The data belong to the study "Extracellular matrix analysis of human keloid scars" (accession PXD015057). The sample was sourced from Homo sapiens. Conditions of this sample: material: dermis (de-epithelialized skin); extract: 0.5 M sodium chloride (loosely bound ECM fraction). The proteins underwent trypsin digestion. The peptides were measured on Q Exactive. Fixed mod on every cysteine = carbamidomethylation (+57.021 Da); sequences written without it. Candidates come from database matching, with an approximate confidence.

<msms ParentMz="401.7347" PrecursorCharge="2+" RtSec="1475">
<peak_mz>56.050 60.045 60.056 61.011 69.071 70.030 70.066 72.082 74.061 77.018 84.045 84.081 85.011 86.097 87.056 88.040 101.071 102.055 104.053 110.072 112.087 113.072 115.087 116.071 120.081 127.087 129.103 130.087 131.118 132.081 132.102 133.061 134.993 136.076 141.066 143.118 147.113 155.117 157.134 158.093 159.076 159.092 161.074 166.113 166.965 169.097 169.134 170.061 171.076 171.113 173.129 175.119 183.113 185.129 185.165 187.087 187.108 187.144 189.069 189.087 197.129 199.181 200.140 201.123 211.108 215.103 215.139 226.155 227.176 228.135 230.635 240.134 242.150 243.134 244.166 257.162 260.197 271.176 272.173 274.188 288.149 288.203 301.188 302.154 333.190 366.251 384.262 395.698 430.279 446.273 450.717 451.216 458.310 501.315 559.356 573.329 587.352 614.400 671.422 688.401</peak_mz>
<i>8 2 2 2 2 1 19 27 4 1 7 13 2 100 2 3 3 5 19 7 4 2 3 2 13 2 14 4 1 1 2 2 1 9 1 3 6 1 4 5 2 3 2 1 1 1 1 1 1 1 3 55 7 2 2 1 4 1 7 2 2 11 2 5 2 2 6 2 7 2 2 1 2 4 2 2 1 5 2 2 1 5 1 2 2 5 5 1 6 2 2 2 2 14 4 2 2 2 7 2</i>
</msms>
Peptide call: MGIAGVVR
Est. probability: 0.99
Calculated mass: 801.4531 Da; Precursor mass error: +2.2 ppm; Protein match: Probable carboxypeptidase X1 (CPXM1, Q96SM3)
Identified fragments: 175.12 = y1, 274.19 = y2, 430.28 = y4, 501.32 = y5, 614.40 = y6, 671.42 = y7, 189.07 = b2, 302.15 = b3, 158.09 = y1-NH3, 257.16 = y2-NH3, 161.07 = a2, 143.12 = internal GI-CO, 157.13 = internal IA-CO, 171.11 = internal GI, 185.13 = internal IA, 228.14 = internal AGV, 242.15 = internal GIA, 72.08 = immonium V, 86.10 = immonium L/I, 104.05 = immonium M, 112.09 = immonium R-NH3